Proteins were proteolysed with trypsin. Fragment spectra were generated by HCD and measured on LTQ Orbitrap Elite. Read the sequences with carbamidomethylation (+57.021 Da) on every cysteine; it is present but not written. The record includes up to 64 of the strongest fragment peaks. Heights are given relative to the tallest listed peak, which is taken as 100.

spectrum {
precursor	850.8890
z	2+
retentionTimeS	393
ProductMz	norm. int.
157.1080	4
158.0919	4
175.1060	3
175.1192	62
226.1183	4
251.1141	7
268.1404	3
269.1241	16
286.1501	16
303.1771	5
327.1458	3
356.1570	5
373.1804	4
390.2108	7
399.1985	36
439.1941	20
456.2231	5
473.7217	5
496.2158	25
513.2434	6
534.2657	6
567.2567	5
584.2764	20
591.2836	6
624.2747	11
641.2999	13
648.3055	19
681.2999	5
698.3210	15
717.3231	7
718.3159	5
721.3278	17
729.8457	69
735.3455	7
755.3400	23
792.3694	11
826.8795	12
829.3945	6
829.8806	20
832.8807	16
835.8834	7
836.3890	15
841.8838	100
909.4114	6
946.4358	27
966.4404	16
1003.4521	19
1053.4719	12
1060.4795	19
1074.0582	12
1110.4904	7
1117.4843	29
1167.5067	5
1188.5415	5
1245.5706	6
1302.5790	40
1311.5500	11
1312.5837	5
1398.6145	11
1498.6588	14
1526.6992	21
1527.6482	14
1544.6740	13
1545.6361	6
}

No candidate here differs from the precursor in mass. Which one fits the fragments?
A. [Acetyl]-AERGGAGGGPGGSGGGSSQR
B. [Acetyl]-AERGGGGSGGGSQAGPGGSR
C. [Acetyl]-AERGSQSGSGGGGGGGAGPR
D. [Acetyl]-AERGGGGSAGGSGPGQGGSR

The answer is A. Tally of matched b and y ions: 31 for A, 8 for B, 6 for C and 8 for D.

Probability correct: 99%
Ions assigned:
mz,ion
157.1080,y1-H2O
158.0919,y1-NH3
175.1192,y1
269.1241,internal GGGP
286.1501,y2-NH3
303.1771,y2
356.1570,internal PGGSG
373.1804,y3-NH3
390.2108,y3
399.1985,b3
439.1941,b4-NH3
456.2231,b4
473.7217,y11^2+
496.2158,b5-NH3
513.2434,b5
534.2657,y5
567.2567,b6-NH3
584.2764,b6
591.2836,y6
624.2747,b7-NH3
641.2999,b7
648.3055,y7
681.2999,b8-NH3
698.3210,b8
717.3231,y8-H2O
718.3159,y8-NH3
721.3278,y18-NH3^2+
729.8457,y18^2+
735.3455,y8
755.3400,b9
792.3694,y9
841.8838,precursor-H2O^2+
909.4114,b11
946.4358,y11
966.4404,b12
1003.4521,y12
1053.4719,b13
1060.4795,y13
1110.4904,b14
1117.4843,y14
1167.5067,b15
1188.5415,y15
1245.5706,y16
1302.5790,y17
1311.5500,b17
1398.6145,b18